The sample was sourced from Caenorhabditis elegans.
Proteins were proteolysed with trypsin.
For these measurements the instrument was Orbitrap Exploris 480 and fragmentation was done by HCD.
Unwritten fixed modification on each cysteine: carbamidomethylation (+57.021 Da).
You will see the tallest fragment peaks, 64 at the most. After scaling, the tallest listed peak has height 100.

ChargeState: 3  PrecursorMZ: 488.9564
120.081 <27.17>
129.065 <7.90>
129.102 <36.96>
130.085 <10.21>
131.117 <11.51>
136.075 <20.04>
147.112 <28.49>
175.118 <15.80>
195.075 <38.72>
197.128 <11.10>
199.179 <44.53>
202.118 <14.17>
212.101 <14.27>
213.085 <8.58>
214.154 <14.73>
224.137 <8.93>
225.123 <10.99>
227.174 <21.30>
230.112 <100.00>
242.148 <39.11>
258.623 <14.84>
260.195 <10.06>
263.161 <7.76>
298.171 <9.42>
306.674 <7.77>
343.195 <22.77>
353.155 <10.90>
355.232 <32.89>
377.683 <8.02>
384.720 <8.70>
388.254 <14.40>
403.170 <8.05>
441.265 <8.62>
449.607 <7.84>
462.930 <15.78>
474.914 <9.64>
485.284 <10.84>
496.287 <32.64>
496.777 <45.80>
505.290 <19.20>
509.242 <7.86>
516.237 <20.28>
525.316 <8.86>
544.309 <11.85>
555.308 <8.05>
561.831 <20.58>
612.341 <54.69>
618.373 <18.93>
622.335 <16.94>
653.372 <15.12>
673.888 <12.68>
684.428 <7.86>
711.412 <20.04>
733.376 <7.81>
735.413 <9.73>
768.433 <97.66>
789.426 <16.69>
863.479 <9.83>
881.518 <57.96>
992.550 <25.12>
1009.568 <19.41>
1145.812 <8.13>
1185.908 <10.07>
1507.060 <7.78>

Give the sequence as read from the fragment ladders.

The 3+ precursor at m/z 488.9564 corresponds to a neutral mass of 1463.847 Da.

In the y series, reading runs from the C-terminus and begins at water plus a proton (19.018):
y1 147.112: +128.094 = K
y2 260.195: +113.083 = L/I
y3 388.254: +128.059 = Q
y4 525.316: +137.062 = H
y5 612.341: +87.025 = S
y6 711.412: +99.071 = V
y7 768.433: +57.021 = G
y8 881.518: +113.085 = L/I
y9 1009.568: +128.050 = Q
Interval from the last y ion to the full peptide (MH+): 455.29 = an unassigned stretch

With a proton (1.007) as the starting point, the b ladder from the N-terminus reads:
b2 230.112: +229.105 = possibly Q + T (order not shown)
b3 343.195: +113.083 = L/I

Given the precursor mass, the b ion at 343.195 and the y ion at 1009.568 break bonds that are 113.10 apart: L/I

What the steps support is [229.105]LLQLGVSHQLK; they leave the rest open. L = Leu or Ile.

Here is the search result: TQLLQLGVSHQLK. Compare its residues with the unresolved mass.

229.105 = TQ (calculated 229.106)
The whole peptide comes to 1463.846 Da, against 1463.847 measured.

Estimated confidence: 99%
Annotated peaks:
129.102 → y(1)-H2O
130.085 → y(1)-NH3
147.112 → y(1)
199.179 → int(LL-CO)
202.118 → a(2)
212.101 → b(2)-H2O
213.085 → b(2)-NH3
214.154 → int(QL-CO)
227.174 → int(LL)
230.112 → b(2)
242.148 → int(QL)
260.195 → y(2)
263.161 → y(4)++
306.674 → y(5)++
343.195 → b(3)
353.155 → int(SHQ)
355.232 → int(QLL)
384.720 → y(7)++
388.254 → y(3)
441.265 → y(8)++
496.287 → y(9)-H2O++
496.777 → y(9)-NH3++
505.290 → y(9)++
525.316 → y(4)
561.831 → y(10)++
612.341 → y(5)
618.373 → y(11)++
673.888 → y(12)-NH3++
711.412 → y(6)
768.433 → y(7)
881.518 → y(8)
992.550 → y(9)-NH3
1009.568 → y(9)